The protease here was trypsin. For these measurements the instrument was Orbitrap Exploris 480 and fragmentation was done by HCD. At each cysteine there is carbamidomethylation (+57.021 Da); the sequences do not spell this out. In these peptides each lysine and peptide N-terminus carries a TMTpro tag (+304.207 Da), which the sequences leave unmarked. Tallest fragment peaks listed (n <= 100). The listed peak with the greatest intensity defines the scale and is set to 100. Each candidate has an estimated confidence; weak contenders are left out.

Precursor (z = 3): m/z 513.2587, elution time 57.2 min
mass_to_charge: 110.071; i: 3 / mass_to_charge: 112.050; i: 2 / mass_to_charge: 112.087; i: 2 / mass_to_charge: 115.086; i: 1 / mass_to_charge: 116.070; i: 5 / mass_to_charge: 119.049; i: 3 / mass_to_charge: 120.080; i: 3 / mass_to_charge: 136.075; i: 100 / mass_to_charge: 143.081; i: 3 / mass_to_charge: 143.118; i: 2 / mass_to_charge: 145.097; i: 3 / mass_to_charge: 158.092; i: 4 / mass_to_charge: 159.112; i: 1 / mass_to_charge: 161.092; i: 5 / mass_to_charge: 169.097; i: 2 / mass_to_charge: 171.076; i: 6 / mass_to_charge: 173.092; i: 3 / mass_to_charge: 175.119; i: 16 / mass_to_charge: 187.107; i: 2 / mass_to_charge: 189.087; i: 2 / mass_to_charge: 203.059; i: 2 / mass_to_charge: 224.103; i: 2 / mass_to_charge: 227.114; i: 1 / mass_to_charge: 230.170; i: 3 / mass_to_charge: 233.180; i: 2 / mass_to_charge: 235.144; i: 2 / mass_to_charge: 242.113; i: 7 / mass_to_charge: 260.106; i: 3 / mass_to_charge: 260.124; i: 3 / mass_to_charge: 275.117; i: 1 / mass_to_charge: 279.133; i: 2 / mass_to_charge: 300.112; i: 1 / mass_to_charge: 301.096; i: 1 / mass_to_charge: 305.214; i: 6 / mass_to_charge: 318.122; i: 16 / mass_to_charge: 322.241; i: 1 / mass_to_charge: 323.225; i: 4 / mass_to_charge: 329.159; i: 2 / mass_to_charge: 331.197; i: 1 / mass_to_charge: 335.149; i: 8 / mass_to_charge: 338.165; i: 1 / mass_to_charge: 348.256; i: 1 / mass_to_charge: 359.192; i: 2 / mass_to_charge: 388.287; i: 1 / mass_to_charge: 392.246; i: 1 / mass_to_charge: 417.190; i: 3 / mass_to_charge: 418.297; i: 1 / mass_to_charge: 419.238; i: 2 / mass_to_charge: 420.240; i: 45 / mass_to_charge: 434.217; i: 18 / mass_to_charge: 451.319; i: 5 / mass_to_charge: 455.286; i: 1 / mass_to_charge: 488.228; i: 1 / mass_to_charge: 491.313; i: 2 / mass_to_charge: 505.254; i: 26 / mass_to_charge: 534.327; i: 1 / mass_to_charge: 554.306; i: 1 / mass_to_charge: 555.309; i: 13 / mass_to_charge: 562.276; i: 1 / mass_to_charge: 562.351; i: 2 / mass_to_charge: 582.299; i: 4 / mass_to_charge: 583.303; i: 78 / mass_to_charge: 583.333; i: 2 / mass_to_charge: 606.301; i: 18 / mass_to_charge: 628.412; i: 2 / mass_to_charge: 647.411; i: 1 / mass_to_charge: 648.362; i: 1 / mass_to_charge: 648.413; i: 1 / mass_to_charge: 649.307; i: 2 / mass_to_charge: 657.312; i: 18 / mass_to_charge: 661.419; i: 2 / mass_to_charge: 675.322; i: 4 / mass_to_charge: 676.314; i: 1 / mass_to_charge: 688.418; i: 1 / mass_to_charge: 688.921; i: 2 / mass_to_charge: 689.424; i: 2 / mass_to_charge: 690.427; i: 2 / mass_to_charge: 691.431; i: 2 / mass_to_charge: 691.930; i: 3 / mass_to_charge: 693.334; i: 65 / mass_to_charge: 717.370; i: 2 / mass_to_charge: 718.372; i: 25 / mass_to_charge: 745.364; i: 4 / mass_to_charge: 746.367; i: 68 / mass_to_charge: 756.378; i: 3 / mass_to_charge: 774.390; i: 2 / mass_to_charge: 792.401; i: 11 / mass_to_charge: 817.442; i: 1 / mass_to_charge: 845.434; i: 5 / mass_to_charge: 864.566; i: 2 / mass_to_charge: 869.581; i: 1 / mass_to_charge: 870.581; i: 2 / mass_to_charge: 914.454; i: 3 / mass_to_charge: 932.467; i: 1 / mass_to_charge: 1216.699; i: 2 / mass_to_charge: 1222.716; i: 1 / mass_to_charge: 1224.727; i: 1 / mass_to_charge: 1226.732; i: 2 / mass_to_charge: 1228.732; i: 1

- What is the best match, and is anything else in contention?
  DYYVSTAVCR - very high

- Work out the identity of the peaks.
  - imm Y, 136.075
- b2, 583.303
- b3, 746.367
- y6, 693.334
- b1, 420.240
- y4, 505.254
- a3, 718.372
- y3, 434.217
- y5, 606.301
- y2-NH3, 318.122
- y1, 175.119
- a2, 555.309
- y7, 792.401
- y2, 335.149
- internal-STA-H2O, 242.113
- internal-ST-H2O, 171.076
- intact tag, 305.214
- b4, 845.434
- internal-ST-CO, 161.092
- y6-H2O, 675.322
- y1-NH3, 158.092
- y3-NH3, 417.190
- internal-TA-CO, 145.097
- internal-STA, 260.124
- b5-H2O, 914.454
- internal-VC, 260.106
- internal-TA, 173.092
- internal-ST, 189.087
- imm R-NH3, 112.087
- internal-VS-H2O, 169.097
- internal-VSTA, 359.192
- internal-VS, 187.107
- y7-H2O, 774.390
- a4, 817.442
- internal-VS-CO, 159.112
- y6-H2O^2+, 338.165
- y4-NH3, 488.228
- b5, 932.467
- a1, 392.246

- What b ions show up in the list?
  b1, b2, b3, b4 and b5.

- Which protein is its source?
  Secreted phosphoprotein 24 (SPP2, Q13103), residues 108 to 117.